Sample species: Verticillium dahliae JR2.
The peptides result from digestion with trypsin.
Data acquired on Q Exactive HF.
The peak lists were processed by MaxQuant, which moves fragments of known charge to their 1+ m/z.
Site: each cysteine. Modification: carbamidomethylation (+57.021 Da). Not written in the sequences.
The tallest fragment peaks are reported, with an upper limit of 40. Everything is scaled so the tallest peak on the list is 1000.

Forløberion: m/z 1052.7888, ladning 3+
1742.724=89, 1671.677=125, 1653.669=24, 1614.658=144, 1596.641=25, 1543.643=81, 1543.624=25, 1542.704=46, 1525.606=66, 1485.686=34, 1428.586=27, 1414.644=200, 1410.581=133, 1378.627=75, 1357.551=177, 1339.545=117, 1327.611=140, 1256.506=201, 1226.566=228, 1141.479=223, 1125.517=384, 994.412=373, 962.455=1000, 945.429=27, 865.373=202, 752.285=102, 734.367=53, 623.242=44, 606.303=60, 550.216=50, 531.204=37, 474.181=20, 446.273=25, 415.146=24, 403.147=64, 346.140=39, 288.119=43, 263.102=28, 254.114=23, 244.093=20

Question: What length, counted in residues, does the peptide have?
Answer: The peptide is 29 residues long.

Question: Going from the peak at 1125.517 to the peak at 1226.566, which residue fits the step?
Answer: A difference of 101.049 is observed; it matches threonine (T), residue mass 101.048.

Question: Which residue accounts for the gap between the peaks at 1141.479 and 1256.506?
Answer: Gap 115.027: aspartate (D), residue mass 115.027.

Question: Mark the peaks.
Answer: 446.27 is y4, 606.30 is y5 +C, 734.37 is y6 +Q, 962.46 is y8 +PM, 1125.52 is y9 +Y, 1226.57 is y10 +T, 1327.61 is y11 +T, 1414.64 is y12 +S, 1485.69 is y13 +A, 1542.70 is y14 +G, 415.15 is b4, 623.24 is b6 +AH, 752.29 is b7 +E, 865.37 is b8 +L, 994.41 is b9 +E, 1141.48 is b10 +F, 1256.51 is b11 +D, 1357.55 is b12 +T, 1428.59 is b13 +A, 1543.62 is b14 +D, 1614.66 is b15 +A, 1671.68 is b16 +G, 1742.72 is b17 +A, 945.43 is y8-NH3, 1339.55 is b12-H2O, 1410.58 is b13-H2O, 1525.61 is b14-H2O, 1596.64 is b15-H2O, 1653.67 is b16-H2O, 244.09 is int DAG, 263.10 is int FD, 288.12 is int DTA, 403.15 is int DTAD

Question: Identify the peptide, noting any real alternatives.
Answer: (+42.01)-ADDAAHELEFDTADAGASTTYPMQCSALR
Probability: 0.99

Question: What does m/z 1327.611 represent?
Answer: m/z 1327.611: y11, the last 11 residues (TTYPMQCSALR), charge 1+.

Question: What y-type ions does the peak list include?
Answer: y4, y5, y6, y8, y9, y10, y11, y12, y13 and y14.

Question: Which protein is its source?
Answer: Eukaryotic translation initiation factor 5A (BJF96_g2494, A0A2J8CAU8), residues 2 to 30.